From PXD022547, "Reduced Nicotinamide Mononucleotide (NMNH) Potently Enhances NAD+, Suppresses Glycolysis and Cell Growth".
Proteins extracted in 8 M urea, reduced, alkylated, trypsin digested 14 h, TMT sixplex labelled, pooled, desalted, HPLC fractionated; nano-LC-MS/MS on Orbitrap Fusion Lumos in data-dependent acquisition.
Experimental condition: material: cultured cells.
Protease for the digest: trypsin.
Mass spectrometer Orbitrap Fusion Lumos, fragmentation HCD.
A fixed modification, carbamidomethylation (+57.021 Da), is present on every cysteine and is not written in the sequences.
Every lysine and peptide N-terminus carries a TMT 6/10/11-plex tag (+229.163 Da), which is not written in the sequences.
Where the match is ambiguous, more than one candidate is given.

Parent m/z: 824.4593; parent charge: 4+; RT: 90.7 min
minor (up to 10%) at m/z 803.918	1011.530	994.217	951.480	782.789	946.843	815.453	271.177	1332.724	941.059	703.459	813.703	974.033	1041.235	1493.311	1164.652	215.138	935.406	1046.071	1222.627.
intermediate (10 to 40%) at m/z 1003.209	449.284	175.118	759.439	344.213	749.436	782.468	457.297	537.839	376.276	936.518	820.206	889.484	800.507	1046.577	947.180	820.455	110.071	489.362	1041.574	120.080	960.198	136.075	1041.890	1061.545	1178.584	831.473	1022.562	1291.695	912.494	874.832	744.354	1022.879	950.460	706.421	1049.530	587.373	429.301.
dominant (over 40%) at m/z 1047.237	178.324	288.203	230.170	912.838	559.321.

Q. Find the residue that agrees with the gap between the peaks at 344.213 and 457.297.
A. The gap equals 113.084 and corresponds to leucine or isoleucine (L/I), which has a residue mass of 113.084.

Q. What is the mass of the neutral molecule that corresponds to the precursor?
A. First m/z − 1.00728, then × 4: 3293.808 Da.

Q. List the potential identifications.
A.
  NLPYKVTQDELKEVFEDAAEIR	secure, 99%

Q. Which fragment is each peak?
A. [(120.080, "immonium F"), (136.075, "immonium Y"), (175.118, "y1"), (230.170, "intact tag"), (271.177, "y2-NH3"), (288.203, "y2"), (344.213, "b1"), (429.301, "a2"), (457.297, "b2"), (537.839, "b5^2"), (559.321, "y5"), (587.373, "b6^2"), (706.421, "b12^3"), (749.436, "b13^3"), (759.439, "b9^2"), (782.468, "b14^3"), (815.453, "b10-NH3^2"), (820.206, "precursor-NH3^4"), (820.455, "precursor-NH3^4 iso1"), (831.473, "b15^3"), (889.484, "y13^2"), (912.838, "b17^3"), (936.518, "b18^3"), (946.843, "y20^3"), (947.180, "y20^3 iso1"), (950.460, "y8"), (960.198, "b19^3"), (1003.209, "b20^3"), (1049.530, "y9"), (1061.545, "y16^2")]

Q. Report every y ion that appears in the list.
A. y1, y2, y5, y8, y9, y13, y16 and y20.

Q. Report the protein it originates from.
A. Nucleolin (NCL, P19338), residues 399 to 420.

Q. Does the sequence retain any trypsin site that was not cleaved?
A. The missed-cleavage count is 2, with no cut after K5 and K12.

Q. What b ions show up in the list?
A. b1, b2, b5, b6, b9, b12, b13, b14, b15, b17, b18, b19 and b20.